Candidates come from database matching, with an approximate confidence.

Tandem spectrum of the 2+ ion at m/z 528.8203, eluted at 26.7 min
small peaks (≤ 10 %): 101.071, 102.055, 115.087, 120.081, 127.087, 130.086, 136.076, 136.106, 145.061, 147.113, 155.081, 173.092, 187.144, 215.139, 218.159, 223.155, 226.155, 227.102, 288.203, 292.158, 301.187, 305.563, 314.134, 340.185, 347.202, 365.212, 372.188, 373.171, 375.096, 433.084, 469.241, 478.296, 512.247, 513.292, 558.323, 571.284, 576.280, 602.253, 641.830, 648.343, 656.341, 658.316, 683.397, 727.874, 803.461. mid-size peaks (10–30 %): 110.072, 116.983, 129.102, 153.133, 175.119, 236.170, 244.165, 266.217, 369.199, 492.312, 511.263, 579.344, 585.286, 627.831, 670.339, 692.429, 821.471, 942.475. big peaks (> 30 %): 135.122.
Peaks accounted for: immonium E = 102.055, y1-H2O = 135.122, y1-NH3 = 136.106, y1 = 153.133, b2-H2O = 218.159, b2 = 236.170, y2 = 266.217, internal SPE = 314.134, internal PEL = 340.185, b3-H2O = 347.202, b3 = 365.212, b4 = 478.296, y4 = 492.312, y5 = 579.344, y6 = 692.429, y7-H2O = 803.461, y7 = 821.471
Peptide call: TK[+6.0201]ELSPELK[+6.0201]
Posterior probability: 99%
Modified residues: a heavy SILAC label on K2 and a heavy SILAC label on K9
Bonds covered: 6 of 8
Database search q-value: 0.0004
Residues whose order the peaks leave open: T1-K2, P6-E7

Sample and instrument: Source organism: Mus musculus. Recorded for this sample: treatment: pulsed SILAC heavy lysine diet. The protein sample was treated with trypsin for digestion. The spectra were recorded with HCD fragmentation.